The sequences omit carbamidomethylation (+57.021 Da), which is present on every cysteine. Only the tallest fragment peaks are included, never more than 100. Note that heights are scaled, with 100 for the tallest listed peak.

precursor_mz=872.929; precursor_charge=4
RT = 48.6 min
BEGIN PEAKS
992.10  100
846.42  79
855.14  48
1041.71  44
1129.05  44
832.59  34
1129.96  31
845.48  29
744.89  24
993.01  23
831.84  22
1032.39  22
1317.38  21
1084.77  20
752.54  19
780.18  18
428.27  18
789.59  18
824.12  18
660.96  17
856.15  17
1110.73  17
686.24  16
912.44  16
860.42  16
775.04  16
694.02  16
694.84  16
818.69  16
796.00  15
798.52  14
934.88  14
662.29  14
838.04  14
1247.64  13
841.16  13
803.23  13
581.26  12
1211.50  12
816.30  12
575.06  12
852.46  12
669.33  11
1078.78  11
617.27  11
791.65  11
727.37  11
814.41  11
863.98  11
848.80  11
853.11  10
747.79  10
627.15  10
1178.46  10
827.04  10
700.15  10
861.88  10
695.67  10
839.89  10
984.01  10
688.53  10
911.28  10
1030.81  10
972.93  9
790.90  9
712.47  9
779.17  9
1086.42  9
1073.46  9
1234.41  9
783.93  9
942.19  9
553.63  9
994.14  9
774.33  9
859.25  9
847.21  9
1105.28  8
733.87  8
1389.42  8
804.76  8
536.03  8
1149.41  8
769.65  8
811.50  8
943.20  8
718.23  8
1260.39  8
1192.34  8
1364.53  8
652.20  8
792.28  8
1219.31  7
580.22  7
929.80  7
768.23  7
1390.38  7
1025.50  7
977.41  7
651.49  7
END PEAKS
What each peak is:
  580.22 y5-H2O
  581.26 y17³⁺ or y5-NH3
  651.49 y6-H2O
  669.33 y6
  814.41 b8
  855.14 y8
  856.15 y8 M+1
  934.88 y18²⁺
  972.93 b18²⁺
  977.41 b9
  992.10 y19²⁺
  1041.71 y20²⁺
  1129.05 y22²⁺
Proposed peptide: IPSTVDSNYQQSSVNQPVNAMSSQAAN[Deamidated]ARPTPK (weak); else IPSTVDSNYQQSSVNQPVNAMSSQ[Deamidated]AANARPTPK (very weak); else IPSTVDSNYQQSSVNQPVN[Deamidated]AMSSQAANARPTPK (very weak); else IPSTVDSNYQQSSVN[Deamidated]QPVNAMSSQAANARPTPK (very weak)
Positional isomers that this scan does not fully resolve.

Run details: Enzymatic digestion was performed using trypsin. MS2 fragmentation method: CID. Fragments were measured at unit resolution, so match them within 0.5 m/z.